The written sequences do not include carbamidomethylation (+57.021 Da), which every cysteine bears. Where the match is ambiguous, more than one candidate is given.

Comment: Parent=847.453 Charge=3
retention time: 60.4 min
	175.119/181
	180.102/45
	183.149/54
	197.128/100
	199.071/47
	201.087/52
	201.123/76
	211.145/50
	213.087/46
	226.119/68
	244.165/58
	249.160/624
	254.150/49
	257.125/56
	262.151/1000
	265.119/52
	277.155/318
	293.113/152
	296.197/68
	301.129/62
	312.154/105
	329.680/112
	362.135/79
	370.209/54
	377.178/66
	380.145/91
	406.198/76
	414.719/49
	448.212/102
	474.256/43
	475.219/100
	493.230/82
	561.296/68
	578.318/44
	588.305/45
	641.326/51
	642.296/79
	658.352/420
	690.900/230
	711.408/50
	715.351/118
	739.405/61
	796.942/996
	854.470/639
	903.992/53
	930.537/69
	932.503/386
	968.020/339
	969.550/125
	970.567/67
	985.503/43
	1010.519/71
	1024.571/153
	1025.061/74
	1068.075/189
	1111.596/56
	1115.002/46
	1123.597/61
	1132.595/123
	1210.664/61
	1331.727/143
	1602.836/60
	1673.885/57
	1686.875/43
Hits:
  LYESLAGVDPDRLSGLPVPLADSR, 0.99
PTMs: none
Molecular formula: C112H182N30O37
Theoretical neutral mass: 2539.3282 Da
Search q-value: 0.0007
Precursor neutral mass: 2539.337 Da
Order taken from the database: L1-Y2, V8-D9, P10-D11, R12-L13, G15-L16, P17-V18
Identified fragments:
175.12  y(1)
183.15  int LP-28
197.13  int PV
201.12  int SL
211.15  int LP
213.09  int DP
249.16  a(2)
262.15  y(2)
265.12  int YE-28
277.16  b(2)
293.11  int YE
312.15  int VDP
329.68  y(6)^2
362.14  int YES-18
370.21  y(7)-18^2
377.18  y(3)
380.15  int YES
406.20  b(3)
448.21  y(4)
475.22  b(4)-18
493.23  b(4)
561.30  y(5)
588.31  b(5)-18
641.33  y(6)-17
658.35  y(6)
690.90  y(13)^2
739.41  y(7)-18
796.94  y(15)^2
854.47  y(8)
903.99  y(17)^2
932.50  y(18)^2
968.02  y(19)^2
1024.57  y(10)
1068.08  y(21)^2
1111.60  y(11)
1123.60  y(22)-18^2
1132.60  y(22)^2
1686.88  b(16)

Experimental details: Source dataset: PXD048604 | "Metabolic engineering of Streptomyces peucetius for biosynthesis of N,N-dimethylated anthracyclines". Sampled organism(s): Streptomyces peucetius subsp. caesius. The protease here was trypsin. Spectra were acquired by HCD fragmentation; the instrument was Q Exactive HF.